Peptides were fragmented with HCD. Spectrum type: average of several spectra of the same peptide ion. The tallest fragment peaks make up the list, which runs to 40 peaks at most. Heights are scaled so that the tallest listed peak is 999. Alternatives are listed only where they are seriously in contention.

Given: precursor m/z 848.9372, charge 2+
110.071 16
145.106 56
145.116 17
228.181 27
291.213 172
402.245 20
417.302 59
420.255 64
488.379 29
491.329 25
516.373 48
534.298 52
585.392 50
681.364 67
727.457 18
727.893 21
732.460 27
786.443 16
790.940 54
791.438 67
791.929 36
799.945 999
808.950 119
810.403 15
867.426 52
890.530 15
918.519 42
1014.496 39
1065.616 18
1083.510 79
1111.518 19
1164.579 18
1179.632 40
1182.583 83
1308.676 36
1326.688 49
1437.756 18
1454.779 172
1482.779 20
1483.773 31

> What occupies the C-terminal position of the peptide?
Lysine (K)

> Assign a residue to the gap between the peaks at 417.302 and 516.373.
The residue mass of valine (V) is 99.068, which matches the gap of 99.071.

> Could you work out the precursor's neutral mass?
From (m/z − 1.00728) × 2 we get 1695.860 Da.

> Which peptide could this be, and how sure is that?
(itraq4)-K(itraq4)VS(ph)FGEFNEK(itraq4) 99%

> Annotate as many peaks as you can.
291.213 y1 +K(itraq4) | 420.255 y2 +E | 534.298 y3 +N | 681.364 y4 +F | 810.403 y5 +E | 867.426 y6 +G | 1014.496 y7 +F | 417.302 b1 +(itraq4)-K(itraq4) | 516.373 b2 +V | 402.245 y2-H2O | 1083.510 y8-H3PO4 | 1182.583 y9-H3PO4 | 585.392 b3-H3PO4 | 732.460 b4-H3PO4 | 918.519 b6-H3PO4 | 1179.632 b8-H3PO4 | 1308.676 b9-H3PO4 | 488.379 a2 | 799.945 precursor-H3PO4++ | 145.106 whole tag

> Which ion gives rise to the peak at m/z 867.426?
m/z 867.426 represents y6, namely the last 6 residues (GEFNEK), charge 1+.

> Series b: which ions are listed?
b1 and b2.

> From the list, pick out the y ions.
y1, y2, y3, y4, y5, y6 and y7.